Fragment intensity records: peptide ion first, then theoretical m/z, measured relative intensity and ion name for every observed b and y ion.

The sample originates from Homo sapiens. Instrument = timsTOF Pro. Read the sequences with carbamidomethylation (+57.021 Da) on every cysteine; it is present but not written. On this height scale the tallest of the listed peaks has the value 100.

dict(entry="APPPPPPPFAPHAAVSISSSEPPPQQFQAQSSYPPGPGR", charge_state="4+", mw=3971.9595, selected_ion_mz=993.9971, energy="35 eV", peakList=[(329.193,64.0,"y3"),(372.195,8.0,"y7^2"),(580.320,60.0,"y6"),(743.383,100.0,"y7"),(830.416,68.0,"y8"),(866.464,64.8,"b18^2"),(917.448,53.6,"y9"),(921.450,47.2,"y17^2"),(969.977,43.2,"y18^2"),(1018.018,55.2,"b21^2"),(1034.498,56.0,"y19^2"),(1066.544,59.2,"b22^2"),(1066.572,45.6,"b11"),(1429.219,69.6,"b28^2")])

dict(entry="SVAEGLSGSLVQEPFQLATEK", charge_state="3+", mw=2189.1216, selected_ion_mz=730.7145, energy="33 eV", peakList=[(276.155,88.8,"y2"),(377.203,100.0,"y3"),(444.209,86.2,"b5"),(448.240,81.2,"y4"),(467.256,87.5,"y8^2"),(644.325,60.0,"b7"),(645.340,36.3,"y11^2"),(745.398,85.0,"y13^2"),(788.378,35.0,"b9"),(933.504,51.3,"y8"),(1062.547,90.0,"y9"),(1190.605,57.5,"y10"),(1257.632,80.0,"b13")])

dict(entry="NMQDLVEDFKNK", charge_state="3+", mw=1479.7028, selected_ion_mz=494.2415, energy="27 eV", peakList=[(440.232,87.3,"y7^2"),(496.774,84.6,"y8^2"),(602.260,24.2,"b5"),(651.346,40.9,"y5"),(780.389,100.0,"y6"),(879.457,40.3,"y7"),(1107.568,32.9,"y9")])

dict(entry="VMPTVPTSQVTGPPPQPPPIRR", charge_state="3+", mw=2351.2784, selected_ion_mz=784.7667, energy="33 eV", peakList=[(528.285,55.0,"b5"),(529.317,72.5,"y9^2"),(656.878,100.0,"y12^2"),(706.412,67.5,"y13^2"),(813.957,74.2,"y15^2"),(913.008,67.5,"y17^2"),(941.476,99.2,"b9"),(962.542,67.5,"y18^2"),(1013.066,60.8,"y19^2"),(1057.626,23.3,"y9"),(1061.592,44.2,"y20^2")])

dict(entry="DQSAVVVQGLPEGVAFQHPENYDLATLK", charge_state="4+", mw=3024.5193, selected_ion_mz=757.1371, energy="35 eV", peakList=[(244.093,69.9,"b2"),(331.125,53.4,"b3"),(361.245,71.5,"y3"),(402.162,54.9,"b4"),(432.282,39.1,"y4"),(501.230,100.0,"b5"),(545.366,27.8,"y5"),(582.301,73.7,"y10^2"),(600.299,54.2,"b6"),(650.830,18.8,"y11^2"),(699.367,38.3,"b7"),(823.456,30.1,"y7"),(823.912,17.3,"y14^2"),(884.447,63.2,"b9"),(901.957,57.1,"y16^2"),(937.499,16.6,"y8"),(966.479,64.7,"y17^2"),(980.500,50.4,"b19^2"),(1015.005,36.1,"y18^2"),(1066.542,60.2,"y9"),(1071.547,9.0,"y19^2"),(1100.058,77.4,"y20^2"),(1164.087,59.4,"y21^2"),(1300.653,34.6,"y11")])

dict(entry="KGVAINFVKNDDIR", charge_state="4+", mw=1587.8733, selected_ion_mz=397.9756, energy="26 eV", peakList=[(288.203,67.4,"y2"),(356.229,27.1,"b4"),(380.701,63.2,"y6^2"),(469.313,44.4,"b5"),(518.257,66.7,"y4"),(632.300,100.0,"y5"),(760.395,40.3,"y6"),(859.463,43.1,"y7")])

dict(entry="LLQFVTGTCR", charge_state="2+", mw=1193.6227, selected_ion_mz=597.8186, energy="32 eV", peakList=[(227.175,24.3,"b2"),(335.150,24.9,"y2"),(355.234,19.0,"b3"),(436.197,13.1,"y3"),(493.219,68.8,"y4"),(502.302,17.5,"b4"),(594.266,100.0,"y5"),(601.371,27.6,"b5"),(693.335,56.7,"y6"),(702.419,18.4,"b6"),(759.440,7.7,"b7"),(840.403,88.1,"y7"),(968.462,38.0,"y8"),(1081.546,26.4,"y9")])

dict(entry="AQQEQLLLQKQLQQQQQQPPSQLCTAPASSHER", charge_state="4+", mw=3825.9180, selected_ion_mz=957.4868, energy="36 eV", peakList=[(328.162,43.7,"b3"),(392.191,100.0,"y7^2"),(441.220,27.8,"y3"),(457.204,44.4,"b4"),(528.253,65.6,"y4"),(585.263,39.7,"b5"),(615.284,55.6,"y5"),(686.322,32.4,"y6"),(698.347,21.9,"b6"),(770.862,56.9,"y14^2"),(783.374,12.6,"y7"),(811.431,68.2,"b7"),(819.389,87.4,"y15^2"),(854.411,41.7,"y8"),(883.418,26.5,"y16^2"),(924.515,33.1,"b8"),(947.447,100.0,"y17^2"),(955.459,46.4,"y9"),(1052.573,23.8,"b9"),(1095.585,6.0,"b18^2"),(1115.490,16.6,"y10"),(1203.564,47.7,"y21^2")])

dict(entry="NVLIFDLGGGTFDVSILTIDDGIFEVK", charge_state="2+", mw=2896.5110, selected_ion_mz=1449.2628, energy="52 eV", peakList=[(440.287,73.7,"b4"),(522.292,63.1,"y4"),(587.355,36.8,"b5"),(702.382,76.3,"b6"),(815.466,42.1,"b7"),(872.488,19.3,"b8"),(922.452,24.6,"y8"),(1448.742,100.0,"b14"),(1449.784,44.7,"y13")])

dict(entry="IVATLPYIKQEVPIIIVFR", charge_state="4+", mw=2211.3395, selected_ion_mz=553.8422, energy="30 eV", peakList=[(385.245,43.5,"b4"),(421.256,37.3,"y3"),(498.329,25.8,"b5"),(534.340,80.0,"y4"),(647.424,100.0,"y5"),(671.416,19.2,"y11^2"),(727.958,50.8,"y12^2"),(760.508,26.9,"y6"),(857.561,3.5,"y7"),(914.558,31.5,"y15^2"),(999.624,29.6,"b9")])

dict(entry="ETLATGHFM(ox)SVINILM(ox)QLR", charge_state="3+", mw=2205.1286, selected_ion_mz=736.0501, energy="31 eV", peakList=[(344.182,58.7,"b3"),(452.258,96.4,"y7^2"),(516.266,40.6,"b5"),(563.297,51.5,"y4"),(573.288,44.2,"b6"),(595.779,44.9,"b11^2"),(652.321,72.5,"b12^2"),(676.381,63.8,"y5"),(710.347,35.5,"b7"),(765.885,61.6,"b14^2"),(789.465,19.6,"y6"),(857.415,36.2,"b8"),(896.466,62.3,"y15^2"),(903.508,100.0,"y7"),(931.984,63.8,"y16^2"),(988.526,56.5,"y17^2"),(1004.451,54.3,"b9"),(1016.592,14.5,"y8"),(1091.483,58.0,"b10"),(1190.551,23.9,"b11")])